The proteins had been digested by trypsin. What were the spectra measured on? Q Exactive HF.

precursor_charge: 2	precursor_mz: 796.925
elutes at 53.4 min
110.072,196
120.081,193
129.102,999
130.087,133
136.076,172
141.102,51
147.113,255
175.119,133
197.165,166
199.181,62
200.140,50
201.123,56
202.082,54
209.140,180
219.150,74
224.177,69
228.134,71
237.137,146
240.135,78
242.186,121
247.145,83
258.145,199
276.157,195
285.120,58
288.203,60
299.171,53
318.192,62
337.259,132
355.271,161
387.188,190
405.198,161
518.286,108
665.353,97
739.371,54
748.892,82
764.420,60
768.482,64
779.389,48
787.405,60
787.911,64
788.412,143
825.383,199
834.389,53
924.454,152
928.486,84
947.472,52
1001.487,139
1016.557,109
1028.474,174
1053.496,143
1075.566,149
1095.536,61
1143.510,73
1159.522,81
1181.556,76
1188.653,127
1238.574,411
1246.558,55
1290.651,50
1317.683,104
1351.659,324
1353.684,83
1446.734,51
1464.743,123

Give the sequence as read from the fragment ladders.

The precursor at m/z 796.925, charge 2+, has a neutral mass of 1591.835 Da.

The y series goes from the C-terminus, and its starting value is water plus a proton (19.018):
y1 147.113: +128.095 = K
y2 276.157: +129.044 = E
y3 405.198: +129.041 = E
y4 518.286: +113.088 = L/I
y5 665.353: +147.067 = F
y6 825.383: +160.030 = C(+57.02)
y7 924.454: +99.071 = V
y8 1053.496: +129.042 = E
y9 1181.556: +128.060 = Q
y10 1238.574: +57.018 = G
y11 1351.659: +113.085 = L/I
y12 1464.743: +113.084 = L/I
MH+ minus the last y ion: 128.10 = K

For the b series, read from the N-terminus and start from a proton (1.007):
b2 242.186: +241.179 = possibly K + L/I (order not shown)
b3 355.271: +113.085 = L/I
b(n) 928.486: +573.215 = a gap that this step does not resolve
b(n) 1075.566: +147.080 = F
b(n) 1188.653: +113.087 = L/I
b(n) 1317.683: +129.030 = E
b(n) 1446.734: +129.051 = E
Last b ion to MH+ minus water: 128.10 = K

So the match is KLIGQEVC[Carbamidomethyl]FIEEK, and its mass works out to 1591.828 Da. The masses do not tell L from I, so that choice is not read from the ladders.

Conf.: 99%
Peak labels:
147.113: y(1)
276.157: y(2)
405.198: y(3)
518.286: y(4)
665.353: y(5)
825.383: y(6)
924.454: y(7)
1053.496: y(8)
1181.556: y(9)
1238.574: y(10)
1351.659: y(11)
1464.743: y(12)
242.186: b(2)
355.271: b(3)
928.486: b(8)
1075.566: b(9)
1188.653: b(10)
1317.683: b(11)
1446.734: b(12)
129.102: y(1)-H2O
130.087: y(1)-NH3
258.145: y(2)-H2O
387.188: y(3)-H2O
224.177: b(2)-H2O
337.259: b(3)-H2O
787.911: prec-H2O++
788.412: prec-NH3++
299.171: int IGQ
120.081: immonium F